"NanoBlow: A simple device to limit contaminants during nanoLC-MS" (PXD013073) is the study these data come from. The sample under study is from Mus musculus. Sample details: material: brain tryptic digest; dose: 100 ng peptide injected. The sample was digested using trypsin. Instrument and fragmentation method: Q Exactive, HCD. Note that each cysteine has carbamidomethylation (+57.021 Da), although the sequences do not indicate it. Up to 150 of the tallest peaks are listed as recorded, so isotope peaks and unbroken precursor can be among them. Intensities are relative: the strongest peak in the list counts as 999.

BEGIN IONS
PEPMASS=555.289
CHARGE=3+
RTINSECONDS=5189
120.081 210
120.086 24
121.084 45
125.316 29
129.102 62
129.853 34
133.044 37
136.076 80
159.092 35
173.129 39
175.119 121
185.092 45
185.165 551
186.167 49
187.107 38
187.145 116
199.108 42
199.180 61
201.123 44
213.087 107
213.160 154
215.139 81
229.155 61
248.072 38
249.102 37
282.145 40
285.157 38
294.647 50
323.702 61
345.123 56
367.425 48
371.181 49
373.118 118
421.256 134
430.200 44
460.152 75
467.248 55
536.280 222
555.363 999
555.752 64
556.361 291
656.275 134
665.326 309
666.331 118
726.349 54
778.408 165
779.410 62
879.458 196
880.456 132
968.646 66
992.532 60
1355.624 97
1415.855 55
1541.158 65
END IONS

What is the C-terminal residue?
Arginine [R].

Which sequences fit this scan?
VIPDCSLTLEDFVR (99%)

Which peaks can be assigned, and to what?
  120.081 F immonium
  121.084 F immonium 13C
  133.044 C(cam) immonium
  173.129 int SL-CO
  175.119 y1
  185.092 int PD-CO
  185.165 a2
  186.167 a2 13C
  187.145 int LT-CO
  201.123 int SL
  213.087 int PD
  213.160 b2
  215.139 int LT
  248.072 int CS
  373.118 int PDC
  421.256 y3
  460.152 int PDCS
  536.280 y4
  665.326 y5
  666.331 y5 13C
  726.349 y12²⁺
  778.408 y6
  779.410 y6 13C
  879.458 y7
  880.456 y7 13C
  992.532 y8

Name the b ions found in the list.
b2.

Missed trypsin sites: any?
There are none.

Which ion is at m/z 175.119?
m/z 175.119: y1, the last residue (R), charge 1+.

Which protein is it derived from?
PHD finger protein 24 (Phf24, Q80TL4), residues 212 to 225.